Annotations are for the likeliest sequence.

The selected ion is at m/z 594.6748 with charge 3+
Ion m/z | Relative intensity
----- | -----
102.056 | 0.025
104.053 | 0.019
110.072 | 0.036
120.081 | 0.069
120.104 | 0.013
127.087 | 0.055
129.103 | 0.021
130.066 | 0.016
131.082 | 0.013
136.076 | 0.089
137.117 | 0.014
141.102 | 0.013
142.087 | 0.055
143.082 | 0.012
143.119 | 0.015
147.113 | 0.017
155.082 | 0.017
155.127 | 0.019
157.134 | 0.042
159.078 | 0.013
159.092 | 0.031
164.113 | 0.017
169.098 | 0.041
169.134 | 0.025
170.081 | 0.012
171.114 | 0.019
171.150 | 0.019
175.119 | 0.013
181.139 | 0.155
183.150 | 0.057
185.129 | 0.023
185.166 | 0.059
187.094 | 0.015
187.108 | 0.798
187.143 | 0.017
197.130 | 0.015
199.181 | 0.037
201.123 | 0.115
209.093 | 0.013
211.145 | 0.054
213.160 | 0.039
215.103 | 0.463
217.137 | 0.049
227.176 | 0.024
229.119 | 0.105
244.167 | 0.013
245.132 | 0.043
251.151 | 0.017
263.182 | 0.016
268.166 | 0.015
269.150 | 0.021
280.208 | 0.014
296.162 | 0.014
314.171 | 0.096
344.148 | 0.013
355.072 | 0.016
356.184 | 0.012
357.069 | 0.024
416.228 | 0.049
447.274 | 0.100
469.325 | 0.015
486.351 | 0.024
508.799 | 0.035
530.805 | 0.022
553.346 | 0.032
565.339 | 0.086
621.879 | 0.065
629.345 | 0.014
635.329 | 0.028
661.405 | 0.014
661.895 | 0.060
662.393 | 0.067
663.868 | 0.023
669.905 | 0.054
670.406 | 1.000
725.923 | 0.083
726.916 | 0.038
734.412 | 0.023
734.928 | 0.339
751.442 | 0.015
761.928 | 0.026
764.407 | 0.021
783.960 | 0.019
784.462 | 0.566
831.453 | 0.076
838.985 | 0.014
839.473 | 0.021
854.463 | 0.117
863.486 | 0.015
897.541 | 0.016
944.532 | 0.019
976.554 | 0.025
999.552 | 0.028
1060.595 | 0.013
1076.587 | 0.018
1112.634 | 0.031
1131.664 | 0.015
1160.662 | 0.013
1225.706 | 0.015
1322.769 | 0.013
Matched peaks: 181.14 [y(1)], 280.21 [y(2)], 629.35 [y(4)], 854.46 [y(6)], 508.80 [y(7)++], 565.34 [y(8)++], 621.88 [y(9)++], 670.41 [y(10)++], 734.93 [y(11)++], 784.46 [y(12)++], 215.10 [b(2)], 314.17 [b(3)], 164.11 [y(1)-NH3], 263.18 [y(2)-NH3], 999.55 [y(7)-NH3], 1112.63 [y(8)-NH3], 1322.77 [y(10)-NH3], 661.90 [y(10)-NH3++], 725.92 [y(11)-H2O++], 296.16 [b(3)-H2O], 187.11 [a(2)], 183.15 [internal PL-CO], 199.18 [internal LL-CO], 201.12 [internal VE-CO], 211.15 [internal PL], 227.18 [internal LL], 229.12 [internal VE], 486.35 [internal PLLR(+6.02)], 102.06 [imm. E], 136.08 [imm. Y], 159.09 [imm. W], 662.39 [y(10)-NH3++ M+1]
ID: DVVEPLLR(+6.02)PQWYVR(+6.02)
Estimated confidence: 99%
Modifications: a heavy SILAC label on R8 and a heavy SILAC label on R14
Formula: C71[13C]12H128N22O21
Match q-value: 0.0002
From protein: Valine--tRNA ligase (VARS1, P26640)
Species: Homo sapiens
Observed mass: 1781.003 Da

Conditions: Taxon: Homo sapiens. Sample conditions: strain: SNU-1; material: cells; health: stomach cancer; fraction: fraction 7. Protein digestion was performed with trypsin. The fragmentation method was HCD, and the measurements were made on Q Exactive.